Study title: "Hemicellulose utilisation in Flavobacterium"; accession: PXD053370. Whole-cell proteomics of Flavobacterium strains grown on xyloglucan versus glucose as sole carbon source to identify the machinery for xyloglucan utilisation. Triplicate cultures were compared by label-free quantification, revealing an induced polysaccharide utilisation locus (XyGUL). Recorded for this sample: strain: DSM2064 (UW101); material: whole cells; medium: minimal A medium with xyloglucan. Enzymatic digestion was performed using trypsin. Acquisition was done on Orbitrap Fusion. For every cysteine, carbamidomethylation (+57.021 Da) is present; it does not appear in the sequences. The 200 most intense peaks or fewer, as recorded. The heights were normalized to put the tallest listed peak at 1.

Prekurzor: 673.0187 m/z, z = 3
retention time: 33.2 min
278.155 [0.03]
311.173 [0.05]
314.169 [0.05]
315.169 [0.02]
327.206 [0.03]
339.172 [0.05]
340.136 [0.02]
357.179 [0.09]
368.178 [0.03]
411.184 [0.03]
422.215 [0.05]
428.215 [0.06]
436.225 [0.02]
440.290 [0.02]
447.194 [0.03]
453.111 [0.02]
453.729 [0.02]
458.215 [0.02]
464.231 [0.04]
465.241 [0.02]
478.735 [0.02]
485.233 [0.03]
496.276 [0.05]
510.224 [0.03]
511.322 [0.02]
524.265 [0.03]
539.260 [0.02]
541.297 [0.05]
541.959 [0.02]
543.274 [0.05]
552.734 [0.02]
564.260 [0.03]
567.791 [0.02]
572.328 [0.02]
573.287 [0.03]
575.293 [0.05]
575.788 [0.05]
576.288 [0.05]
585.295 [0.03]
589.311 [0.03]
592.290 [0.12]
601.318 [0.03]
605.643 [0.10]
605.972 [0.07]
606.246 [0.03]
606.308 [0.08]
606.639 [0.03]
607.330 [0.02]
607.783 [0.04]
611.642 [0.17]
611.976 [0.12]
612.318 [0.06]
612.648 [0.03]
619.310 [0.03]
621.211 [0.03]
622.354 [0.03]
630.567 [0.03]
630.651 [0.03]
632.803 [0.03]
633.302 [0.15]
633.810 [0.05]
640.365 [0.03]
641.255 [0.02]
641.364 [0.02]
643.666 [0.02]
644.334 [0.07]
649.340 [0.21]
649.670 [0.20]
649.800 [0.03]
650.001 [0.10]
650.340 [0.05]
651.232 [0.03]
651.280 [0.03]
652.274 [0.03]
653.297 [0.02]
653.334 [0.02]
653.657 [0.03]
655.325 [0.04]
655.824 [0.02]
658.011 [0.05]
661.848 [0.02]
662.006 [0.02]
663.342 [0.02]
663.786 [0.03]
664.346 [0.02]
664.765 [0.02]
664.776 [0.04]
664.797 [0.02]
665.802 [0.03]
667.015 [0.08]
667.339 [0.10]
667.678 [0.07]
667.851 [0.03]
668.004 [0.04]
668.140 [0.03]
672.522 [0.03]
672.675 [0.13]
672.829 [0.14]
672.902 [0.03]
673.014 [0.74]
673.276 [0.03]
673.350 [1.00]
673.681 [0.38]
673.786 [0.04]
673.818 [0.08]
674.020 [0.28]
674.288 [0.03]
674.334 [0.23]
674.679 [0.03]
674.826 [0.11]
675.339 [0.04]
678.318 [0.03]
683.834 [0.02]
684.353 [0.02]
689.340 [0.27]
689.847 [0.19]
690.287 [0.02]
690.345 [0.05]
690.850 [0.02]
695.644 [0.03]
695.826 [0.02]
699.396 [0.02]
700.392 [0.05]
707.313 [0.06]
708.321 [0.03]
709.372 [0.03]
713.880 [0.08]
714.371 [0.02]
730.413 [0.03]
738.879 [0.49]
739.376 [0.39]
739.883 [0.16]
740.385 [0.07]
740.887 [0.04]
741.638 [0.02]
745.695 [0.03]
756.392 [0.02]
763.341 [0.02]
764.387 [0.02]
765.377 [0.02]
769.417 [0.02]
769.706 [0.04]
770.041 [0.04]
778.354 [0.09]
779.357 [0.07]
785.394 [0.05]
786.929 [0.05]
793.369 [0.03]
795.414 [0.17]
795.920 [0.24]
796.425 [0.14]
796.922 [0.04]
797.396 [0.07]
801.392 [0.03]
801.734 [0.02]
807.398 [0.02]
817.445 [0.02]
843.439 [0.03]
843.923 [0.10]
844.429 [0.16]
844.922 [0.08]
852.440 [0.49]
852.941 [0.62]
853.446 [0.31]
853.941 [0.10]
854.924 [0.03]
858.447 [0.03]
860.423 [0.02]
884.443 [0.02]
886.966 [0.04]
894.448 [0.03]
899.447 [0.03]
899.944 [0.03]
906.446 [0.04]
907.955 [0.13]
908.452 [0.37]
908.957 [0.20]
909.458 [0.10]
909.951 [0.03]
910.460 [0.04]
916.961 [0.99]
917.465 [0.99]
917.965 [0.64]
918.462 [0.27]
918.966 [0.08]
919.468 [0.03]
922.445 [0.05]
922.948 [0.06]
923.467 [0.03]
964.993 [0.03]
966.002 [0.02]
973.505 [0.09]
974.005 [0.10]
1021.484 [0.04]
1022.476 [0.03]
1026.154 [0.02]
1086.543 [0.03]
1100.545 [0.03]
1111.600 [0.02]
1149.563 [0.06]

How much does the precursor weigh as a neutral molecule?
A neutral mass of 2016.034 Da follows from (m/z − 1.00728) × 3.

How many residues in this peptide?
The peptide has 17 residues.

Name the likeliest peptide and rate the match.
ALENLVLDKDKADQWMK
Probability correct: 99%

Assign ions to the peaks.
precursor+++ M+1 673.350, y15++ M+1 917.465, y15++ 916.961, precursor+++ 673.014, y15++ M+2 917.965, y14++ M+1 852.941, y12++ 738.879, y14++ 852.440, y12++ M+1 739.376, precursor+++ M+2 673.681, y15-NH3++ 908.452, y14++ M+2 853.446, precursor+++ M+3 674.020, y15++ M+3 918.462, y11++ 689.340, y13++ M+1 795.920, y16+++ 649.340, y15-NH3++ M+1 908.957, y16+++ M+1 649.670, y11++ M+1 689.847, y13++ 795.414, y15+++ 611.642, y14-NH3++ M+1 844.429, y12++ M+2 739.883, y13++ M+2 796.425, y15-H2O++ 907.955, y4 592.290, y15+++ M+1 611.976, precursor-NH3+++ 667.339, y16++ M+1 974.005, y16+++ M+2 650.001, y15-NH3++ M+2 909.458, y14++ M+3 853.941, y14-NH3++ 843.923, y6 778.354, y16++ 973.505, int(LEN) 357.179, precursor-H2O+++ 667.015, y12++ M+3 740.385, y6 M+1 779.357, precursor-NH3+++ M+1 667.678, y5 707.313, y9 1149.563, b4 428.215, y16+++ M+3 650.340, b5 541.297, y11++ M+2 690.345, y9++ 575.293, b3 314.169, y8 1021.484, y7 906.446, y3 464.231, y13++ M+3 796.922, y2 278.155, b6-H2O 622.354, y10++ 632.803, b5-NH3 524.265, b4-NH3 411.184, b6 640.365, y14-H2O++ 843.439, y16-NH3++ 964.993, y5 M+1 708.321, int(DKA) 315.169, y11++ M+3 690.850, b6 M+1 641.364, y5-NH3 690.287, y7++ 453.729, b10 1111.600